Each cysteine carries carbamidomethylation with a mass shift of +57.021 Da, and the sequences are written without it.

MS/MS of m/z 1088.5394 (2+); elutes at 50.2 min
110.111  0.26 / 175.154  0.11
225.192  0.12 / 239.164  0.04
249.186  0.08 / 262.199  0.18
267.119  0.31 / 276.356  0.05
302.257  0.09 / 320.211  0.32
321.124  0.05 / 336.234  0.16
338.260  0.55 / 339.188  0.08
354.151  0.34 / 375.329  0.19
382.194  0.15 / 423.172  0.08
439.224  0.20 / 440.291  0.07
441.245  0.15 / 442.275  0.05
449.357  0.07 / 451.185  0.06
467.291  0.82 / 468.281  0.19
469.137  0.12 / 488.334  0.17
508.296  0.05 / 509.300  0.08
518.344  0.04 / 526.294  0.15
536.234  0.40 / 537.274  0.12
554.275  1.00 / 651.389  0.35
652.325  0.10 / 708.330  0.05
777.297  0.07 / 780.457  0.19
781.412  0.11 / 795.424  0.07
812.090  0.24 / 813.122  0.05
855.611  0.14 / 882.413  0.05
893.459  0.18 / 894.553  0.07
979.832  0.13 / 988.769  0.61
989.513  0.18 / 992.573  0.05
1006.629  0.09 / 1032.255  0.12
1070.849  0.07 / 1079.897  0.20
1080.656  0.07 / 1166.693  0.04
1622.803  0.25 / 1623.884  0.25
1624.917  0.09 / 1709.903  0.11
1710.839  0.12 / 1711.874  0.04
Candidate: ISHESPGSSQCLLEYLLSR - 0.60
Marked peaks: 651.389 y5, 708.330 b7, 882.413 b9, 1622.803 y14

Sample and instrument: Sample details: run type: standard. Fragmentation mode: HCD. The sample consists of synthetic peptides.